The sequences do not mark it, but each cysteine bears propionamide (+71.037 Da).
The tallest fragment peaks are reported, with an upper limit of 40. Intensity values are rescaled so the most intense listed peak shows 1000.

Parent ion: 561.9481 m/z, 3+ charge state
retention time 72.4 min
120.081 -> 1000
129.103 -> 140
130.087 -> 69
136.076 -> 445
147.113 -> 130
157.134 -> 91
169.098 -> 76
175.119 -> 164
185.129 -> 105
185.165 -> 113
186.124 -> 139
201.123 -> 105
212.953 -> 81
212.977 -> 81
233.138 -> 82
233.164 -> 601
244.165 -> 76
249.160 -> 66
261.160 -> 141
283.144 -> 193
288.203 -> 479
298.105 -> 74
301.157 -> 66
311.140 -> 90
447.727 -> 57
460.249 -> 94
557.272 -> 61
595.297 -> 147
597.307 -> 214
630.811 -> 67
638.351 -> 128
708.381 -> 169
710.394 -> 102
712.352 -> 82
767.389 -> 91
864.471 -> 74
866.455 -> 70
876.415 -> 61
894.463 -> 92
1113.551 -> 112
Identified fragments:
175.119,y1
288.203,y2
460.249,y4
597.307,y5
710.394,y6
1113.551,y9
557.272,y9^2
630.811,y10^2
712.352,y11^2
261.160,b2
894.463,y7-H2O
447.727,y7-H2O^2
233.164,a2
283.144,internal YF-CO
311.140,internal YF
120.081,F immonium
136.076,Y immonium
Likeliest peptide: FLYFSNW(ox)LHGDLR
Probability correct: 70%
Close rivals: something unlisted, probability 30%
Neutral mass: 1682.822 Da

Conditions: Material from Bos taurus was analysed. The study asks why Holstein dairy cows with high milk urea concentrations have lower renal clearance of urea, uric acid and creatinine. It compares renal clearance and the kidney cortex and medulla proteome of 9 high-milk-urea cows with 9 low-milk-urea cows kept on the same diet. The sample: strain: German Holstein; material: kidney cortex and medulla; medium: total mixed ration, 15% crude protein. The digestion used trypsin. Note that the instrument was Q Exactive HF.